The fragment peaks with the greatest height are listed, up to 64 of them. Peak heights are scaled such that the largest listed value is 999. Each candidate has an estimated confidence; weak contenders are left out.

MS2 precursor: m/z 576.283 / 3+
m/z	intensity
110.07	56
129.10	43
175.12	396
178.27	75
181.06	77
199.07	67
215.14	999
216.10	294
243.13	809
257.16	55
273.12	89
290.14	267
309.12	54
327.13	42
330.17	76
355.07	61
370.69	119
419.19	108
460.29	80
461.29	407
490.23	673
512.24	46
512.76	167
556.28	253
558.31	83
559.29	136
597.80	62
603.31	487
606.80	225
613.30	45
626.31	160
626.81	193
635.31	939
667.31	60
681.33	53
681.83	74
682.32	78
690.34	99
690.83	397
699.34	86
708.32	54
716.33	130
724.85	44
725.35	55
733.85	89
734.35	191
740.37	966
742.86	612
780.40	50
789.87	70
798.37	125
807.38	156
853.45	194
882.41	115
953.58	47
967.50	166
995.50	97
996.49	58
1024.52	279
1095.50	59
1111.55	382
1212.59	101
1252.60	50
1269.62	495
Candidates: {"IESQGTSGNIHIAEDR": "firm"}
Calculated monoisotopic mass: 1725.8282 Da
Share of listed intensity explained: 82%
Cleavages seen: 15 of 15
Observed mass: 1725.827 Da
Specificity: one end was not made by the enzyme
Labelled peaks:
110.07 immonium H
175.12 y1
215.14 a2
216.10 int(SQ)
243.13 b2
273.12 y2-NH3
290.14 y2
330.17 b3
370.69 y6(2+)
419.19 y3
490.23 y4
512.76 y9(2+)
556.28 y10(2+)
597.80 y11-H2O(2+)
603.31 y5
606.80 y11(2+)
626.31 y12-H2O(2+)
626.81 y12-NH3(2+)
635.31 y12(2+)
690.34 y13-H2O(2+)
690.83 y13-NH3(2+)
699.34 y13(2+)
733.85 y14-H2O(2+)
734.35 y14-NH3(2+)
740.37 y6
742.86 y14(2+)
798.37 y15-H2O(2+)
807.38 y15(2+)
853.45 y7
967.50 y8
1024.52 y9
1111.55 y10
1212.59 y11
1252.60 y12-NH3
1269.62 y12

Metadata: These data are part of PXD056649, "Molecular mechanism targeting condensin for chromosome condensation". This sample is of Saccharomyces cerevisiae origin. Sample details: material: recombinant full-length Sgo1 with condensin holo-complex; treatment: BS3 crosslinking; extract: gel band, GluC then trypsin digest. Proteolysis: trypsin. MS used: Orbitrap Fusion Lumos.